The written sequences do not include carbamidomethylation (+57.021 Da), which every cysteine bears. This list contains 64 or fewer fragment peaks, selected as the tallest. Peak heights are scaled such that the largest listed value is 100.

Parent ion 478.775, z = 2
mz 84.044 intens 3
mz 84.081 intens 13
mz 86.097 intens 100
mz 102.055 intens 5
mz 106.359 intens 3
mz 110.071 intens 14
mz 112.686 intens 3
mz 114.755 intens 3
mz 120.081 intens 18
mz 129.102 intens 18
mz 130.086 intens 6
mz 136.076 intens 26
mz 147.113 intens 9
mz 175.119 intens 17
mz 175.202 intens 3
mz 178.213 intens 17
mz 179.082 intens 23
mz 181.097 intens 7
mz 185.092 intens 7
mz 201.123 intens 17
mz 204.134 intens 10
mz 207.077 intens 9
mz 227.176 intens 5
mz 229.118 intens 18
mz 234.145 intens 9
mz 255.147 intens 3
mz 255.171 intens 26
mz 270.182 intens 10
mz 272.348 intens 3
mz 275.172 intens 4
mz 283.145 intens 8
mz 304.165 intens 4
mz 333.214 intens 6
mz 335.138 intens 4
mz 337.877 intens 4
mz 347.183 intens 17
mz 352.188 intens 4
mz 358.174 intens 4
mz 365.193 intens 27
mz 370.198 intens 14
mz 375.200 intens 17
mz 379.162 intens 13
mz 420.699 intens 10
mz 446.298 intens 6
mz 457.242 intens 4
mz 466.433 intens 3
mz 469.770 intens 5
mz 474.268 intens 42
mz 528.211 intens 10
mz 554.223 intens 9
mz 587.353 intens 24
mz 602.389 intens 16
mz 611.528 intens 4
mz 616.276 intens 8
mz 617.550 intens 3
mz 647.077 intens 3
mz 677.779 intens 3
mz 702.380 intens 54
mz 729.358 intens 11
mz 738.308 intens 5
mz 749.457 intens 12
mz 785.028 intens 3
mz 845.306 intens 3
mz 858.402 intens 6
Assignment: unknown
Measured neutral mass: 955.535 Da

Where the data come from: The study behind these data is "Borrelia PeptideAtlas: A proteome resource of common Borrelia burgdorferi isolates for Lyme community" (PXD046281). Organism of origin: Borreliella burgdorferi. The sample: run type: fraction series; strain: B31-5A4; extract: total proteome, high pH reversed-phase fractionation; fraction: fraction 11.